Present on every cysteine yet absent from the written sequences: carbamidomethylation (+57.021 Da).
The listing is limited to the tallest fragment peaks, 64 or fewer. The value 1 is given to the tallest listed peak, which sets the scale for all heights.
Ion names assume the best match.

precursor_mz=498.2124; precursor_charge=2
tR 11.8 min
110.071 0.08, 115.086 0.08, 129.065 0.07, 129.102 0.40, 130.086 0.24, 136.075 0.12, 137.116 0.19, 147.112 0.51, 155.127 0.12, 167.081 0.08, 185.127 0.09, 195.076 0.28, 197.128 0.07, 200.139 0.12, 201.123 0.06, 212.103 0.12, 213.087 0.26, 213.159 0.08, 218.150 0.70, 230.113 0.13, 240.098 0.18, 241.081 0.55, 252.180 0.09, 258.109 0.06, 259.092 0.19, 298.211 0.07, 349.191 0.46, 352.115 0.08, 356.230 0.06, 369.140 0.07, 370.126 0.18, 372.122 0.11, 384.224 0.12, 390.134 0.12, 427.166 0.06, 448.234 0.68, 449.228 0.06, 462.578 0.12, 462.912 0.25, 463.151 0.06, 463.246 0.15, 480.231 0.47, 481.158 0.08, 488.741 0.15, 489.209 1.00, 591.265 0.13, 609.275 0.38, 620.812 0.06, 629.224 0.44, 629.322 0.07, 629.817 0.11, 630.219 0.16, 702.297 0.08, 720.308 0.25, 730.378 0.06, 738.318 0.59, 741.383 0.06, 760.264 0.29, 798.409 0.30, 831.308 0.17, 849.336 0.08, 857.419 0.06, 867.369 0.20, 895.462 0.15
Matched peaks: 147.112 y1, 218.150 y2, 349.191 y3, 480.231 y4, 609.275 y5, 738.318 y6, 258.109 b2, 129.102 y1-H2O, 130.086 y1-NH3, 200.139 y2-H2O, 201.123 y2-NH3, 591.265 y5-H2O, 720.308 y6-H2O, 240.098 b2-H2O, 241.081 b2-NH3, 369.140 b3-H2O, 370.126 b3-NH3, 629.224 b5-H2O, 760.264 b6-H2O, 831.308 b7-H2O, 230.113 a2, 489.209 p-H2O 2+, 259.092 internal EE, 372.122 internal EEM-H2O, 390.134 internal EEM
Ranking: {"QEEEMMAK": "99%"}
Elemental formula: C39H66N10O16S2
Intensity explained: 61%
Backbone bonds with an ion: 6 of 7
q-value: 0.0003
Protein match: Myosin-9 (MYH9, P35579)
Residues: 843-850
Organism: Homo sapiens
Measured neutral mass: 994.410 Da

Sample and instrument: Origin (species): Homo sapiens. The study asks how the stress granule nucleator G3BP1 partitions mRNAs and proteins under arsenite-induced oxidative stress in prostate cancer PC-3 cells. For proteomics, APEX proximity labelling compared heavy SILAC cells expressing APEX-G3BP1 with light SILAC cells expressing empty APEX vector, with or without arsenite. Biotinylated proteins were pulled down with streptavidin and the light and heavy samples were mixed per run. Sample details: strain: PC-3; material: cells; extract: streptavidin pull-down of APEX-biotinylated proteins; silac mix: light empty-vector APEX control and heavy APEX-G3BP1. Protease for the digest: trypsin. MS/MS on Orbitrap Fusion Lumos, fragmentation by HCD.